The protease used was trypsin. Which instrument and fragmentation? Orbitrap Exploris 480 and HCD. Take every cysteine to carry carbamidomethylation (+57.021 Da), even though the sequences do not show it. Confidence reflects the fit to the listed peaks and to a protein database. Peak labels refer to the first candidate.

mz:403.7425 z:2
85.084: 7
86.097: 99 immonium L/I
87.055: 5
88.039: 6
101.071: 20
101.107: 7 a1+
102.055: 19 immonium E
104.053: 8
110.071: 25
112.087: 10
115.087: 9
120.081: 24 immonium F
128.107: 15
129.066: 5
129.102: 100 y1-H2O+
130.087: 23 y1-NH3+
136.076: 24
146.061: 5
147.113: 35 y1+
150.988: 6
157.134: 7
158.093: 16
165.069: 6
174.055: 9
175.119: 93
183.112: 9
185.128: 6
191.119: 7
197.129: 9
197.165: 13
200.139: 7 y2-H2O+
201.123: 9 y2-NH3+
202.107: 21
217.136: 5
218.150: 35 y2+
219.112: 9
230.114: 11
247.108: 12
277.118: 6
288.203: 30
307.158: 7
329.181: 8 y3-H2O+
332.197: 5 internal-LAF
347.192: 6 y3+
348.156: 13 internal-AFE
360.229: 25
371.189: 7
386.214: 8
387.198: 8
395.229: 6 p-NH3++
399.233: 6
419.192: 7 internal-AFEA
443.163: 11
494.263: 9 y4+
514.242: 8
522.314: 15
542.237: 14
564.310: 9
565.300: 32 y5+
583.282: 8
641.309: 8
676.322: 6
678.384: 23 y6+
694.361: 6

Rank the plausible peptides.
KLAFEAK
Estimated probability: 99%

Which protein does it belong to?
GB1/RHD3-type G domain-containing protein (101737960, A0A8R2ANI8), residues 418 to 424; it is shared, with other genes numbering 1.

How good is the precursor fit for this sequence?
The theoretical m/z is 403.7422, which gives an error of +0.8 ppm.

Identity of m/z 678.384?
The ion observed at m/z 678.384 is y6+. It represents the last 6 residues (LAFEAK), charge 1+.